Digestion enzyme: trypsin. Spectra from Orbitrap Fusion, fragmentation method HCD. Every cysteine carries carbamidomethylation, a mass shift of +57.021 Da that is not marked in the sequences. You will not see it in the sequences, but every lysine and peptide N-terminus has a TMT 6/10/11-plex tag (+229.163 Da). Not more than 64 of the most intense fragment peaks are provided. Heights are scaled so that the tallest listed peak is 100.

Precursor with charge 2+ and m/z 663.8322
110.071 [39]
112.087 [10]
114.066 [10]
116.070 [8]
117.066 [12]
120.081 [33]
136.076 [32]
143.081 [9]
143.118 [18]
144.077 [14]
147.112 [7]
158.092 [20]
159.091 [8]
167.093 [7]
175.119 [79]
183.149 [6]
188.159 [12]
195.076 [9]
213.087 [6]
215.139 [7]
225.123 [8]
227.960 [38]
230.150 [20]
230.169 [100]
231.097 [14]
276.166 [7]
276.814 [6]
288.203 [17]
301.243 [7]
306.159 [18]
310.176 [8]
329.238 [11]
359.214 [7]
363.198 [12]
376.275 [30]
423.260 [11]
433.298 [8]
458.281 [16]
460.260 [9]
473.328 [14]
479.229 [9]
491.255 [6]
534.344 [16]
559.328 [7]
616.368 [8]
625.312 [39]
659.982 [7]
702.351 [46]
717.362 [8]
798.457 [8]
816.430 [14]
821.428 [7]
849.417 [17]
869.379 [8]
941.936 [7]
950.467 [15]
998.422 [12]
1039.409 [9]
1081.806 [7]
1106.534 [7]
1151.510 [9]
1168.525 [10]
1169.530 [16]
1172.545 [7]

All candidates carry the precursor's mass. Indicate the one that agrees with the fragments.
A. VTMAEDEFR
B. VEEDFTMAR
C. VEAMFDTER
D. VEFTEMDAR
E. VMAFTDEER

Final answer: B, VEEDFTMAR. The counts of b and y ions that match are 3 for A, 9 for B, 5 for C, 5 for D and 3 for E.

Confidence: very strong
Ion assignments:
ion	m/z
tag ion	230.17
y_1	175.12
b_4	702.35
y_5	625.31
immonium F	120.08
y_1-NH3	158.09
b_5	849.42
b_2	458.28
b_6	950.47
y_8	998.42
b_1	329.24
immonium R-NH3	112.09
y_7	869.38
a_1	301.24
a_3	559.33
a_5	821.43